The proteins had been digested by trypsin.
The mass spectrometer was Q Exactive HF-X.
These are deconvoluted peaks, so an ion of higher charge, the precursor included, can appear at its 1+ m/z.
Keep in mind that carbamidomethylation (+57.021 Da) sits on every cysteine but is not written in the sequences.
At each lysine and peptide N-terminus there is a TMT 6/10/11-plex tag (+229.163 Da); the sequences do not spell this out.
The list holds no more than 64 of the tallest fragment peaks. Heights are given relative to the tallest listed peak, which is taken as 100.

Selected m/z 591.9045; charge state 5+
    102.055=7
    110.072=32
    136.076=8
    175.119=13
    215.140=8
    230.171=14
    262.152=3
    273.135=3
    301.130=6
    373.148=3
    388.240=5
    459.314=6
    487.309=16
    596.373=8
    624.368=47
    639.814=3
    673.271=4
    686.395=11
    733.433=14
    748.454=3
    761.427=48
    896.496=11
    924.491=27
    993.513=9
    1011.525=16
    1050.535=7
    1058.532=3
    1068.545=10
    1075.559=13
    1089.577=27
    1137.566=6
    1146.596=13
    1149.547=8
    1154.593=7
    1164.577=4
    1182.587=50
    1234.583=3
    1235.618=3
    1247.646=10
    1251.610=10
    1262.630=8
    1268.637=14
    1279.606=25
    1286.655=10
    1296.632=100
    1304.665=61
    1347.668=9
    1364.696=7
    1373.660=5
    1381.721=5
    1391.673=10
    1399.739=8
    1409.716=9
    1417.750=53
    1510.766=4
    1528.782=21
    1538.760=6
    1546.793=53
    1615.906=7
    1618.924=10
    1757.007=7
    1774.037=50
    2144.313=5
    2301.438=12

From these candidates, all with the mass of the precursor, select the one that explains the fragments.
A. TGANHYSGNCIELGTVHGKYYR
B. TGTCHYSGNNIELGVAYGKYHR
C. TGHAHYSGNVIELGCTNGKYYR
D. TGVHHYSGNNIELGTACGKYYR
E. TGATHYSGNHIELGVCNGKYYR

Answer: D (TGVHHYSGNNIELGTACGKYYR). b and y ions that find a matching peak: 2 for A, 3 for B, 3 for C, 18 for D and 2 for E.

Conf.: 99%
Assigned peaks: {"y1": 175.119, "y6": 1075.559, "y7": 1146.596, "y8": 1247.646, "y9": 1304.665, "y10": 1417.750, "y11": 1546.793, "b2": 388.240, "b3": 487.309, "b4": 624.368, "b5": 761.427, "b6": 924.491, "b7": 1011.525, "b8": 1068.545, "b9": 1182.587, "b10": 1296.632, "b11": 1409.716, "b12": 1538.760, "y6-NH3": 1058.532, "y9-H2O": 1286.655, "y10-H2O": 1399.739, "y11-H2O": 1528.782, "b7-H2O": 993.513, "b8-H2O": 1050.535, "b9-H2O": 1164.577, "b10-NH3": 1279.606, "b10-H2O 2+": 639.814, "a3": 459.314, "a4": 596.373, "a5": 733.433, "a6": 896.496, "a9": 1154.593, "a10": 1268.637, "a11": 1381.721, "a12": 1510.766, "int HY-CO": 273.135, "int HY": 301.130, "int SGNN": 373.148, "immonium E": 102.055, "immonium H": 110.072, "immonium Y": 136.076, "whole tag": 230.171}